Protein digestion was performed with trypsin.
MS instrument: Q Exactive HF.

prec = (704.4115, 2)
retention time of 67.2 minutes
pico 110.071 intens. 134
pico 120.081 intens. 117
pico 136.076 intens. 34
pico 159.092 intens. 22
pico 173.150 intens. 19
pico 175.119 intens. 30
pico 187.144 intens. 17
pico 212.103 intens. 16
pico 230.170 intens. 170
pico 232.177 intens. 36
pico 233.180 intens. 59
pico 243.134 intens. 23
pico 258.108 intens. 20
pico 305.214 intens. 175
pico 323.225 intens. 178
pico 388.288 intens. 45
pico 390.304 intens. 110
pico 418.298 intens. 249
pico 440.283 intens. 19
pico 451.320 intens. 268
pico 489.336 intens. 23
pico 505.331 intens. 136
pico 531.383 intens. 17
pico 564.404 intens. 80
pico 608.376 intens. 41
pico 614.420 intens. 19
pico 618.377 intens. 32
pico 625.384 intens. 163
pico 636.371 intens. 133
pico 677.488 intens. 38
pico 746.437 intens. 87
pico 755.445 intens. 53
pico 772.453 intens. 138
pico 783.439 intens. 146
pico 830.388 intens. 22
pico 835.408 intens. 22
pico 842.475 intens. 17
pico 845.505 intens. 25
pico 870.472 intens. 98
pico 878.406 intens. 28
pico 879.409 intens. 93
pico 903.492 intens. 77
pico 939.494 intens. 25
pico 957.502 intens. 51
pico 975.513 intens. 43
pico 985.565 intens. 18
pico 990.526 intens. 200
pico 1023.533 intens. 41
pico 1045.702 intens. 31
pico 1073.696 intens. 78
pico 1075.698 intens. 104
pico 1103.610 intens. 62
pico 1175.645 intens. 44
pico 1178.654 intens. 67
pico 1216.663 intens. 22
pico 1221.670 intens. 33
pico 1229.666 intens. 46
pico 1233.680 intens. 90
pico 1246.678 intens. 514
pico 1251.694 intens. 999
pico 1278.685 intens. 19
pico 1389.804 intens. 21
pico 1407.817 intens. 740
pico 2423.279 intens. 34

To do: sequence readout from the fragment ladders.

The neutral mass is 1406.808 Da for the 2+ precursor at m/z 704.4115.

y ladder (C-terminus first), start = water + proton (19.018):
y1 451.320: +432.302 = K(+304.21)
y3 625.384: +174.064 = a gap consistent with S + S
y4 772.453: +147.069 = F
y5 903.492: +131.039 = M
y6 990.526: +87.034 = S
MH+ exceeds the last y ion by 417.29, corresponding to L/I with the terminal +304.21

b ladder (N-terminus first), start = proton (1.007):
b1 418.298: +417.291 = L/I with the terminal +304.21
b2 505.331: +87.033 = S
b3 636.371: +131.040 = M
b4 783.439: +147.068 = F
b5 870.472: +87.033 = S
b6 957.502: +87.030 = S
MH+ minus water minus the last b ion: 432.30 = K(+304.21)

Peptide match (tmtpro)-LSMFSSK(tmtpro); calc. mass 1406.809 Da. Caveat: nothing in these steps tells L from I.

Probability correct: 99%
Explained peaks:
mz,ion
451.32,y(1)
625.38,y(3)
772.45,y(4)
903.49,y(5)
990.53,y(6)
418.30,b(1)
505.33,b(2)
636.37,b(3)
783.44,b(4)
870.47,b(5)
957.50,b(6)
939.49,b(6)-H2O
390.30,a(1)
608.38,a(3)
755.45,a(4)
842.48,a(5)
1407.82,precursor
120.08,immonium F
305.21,cleaved tag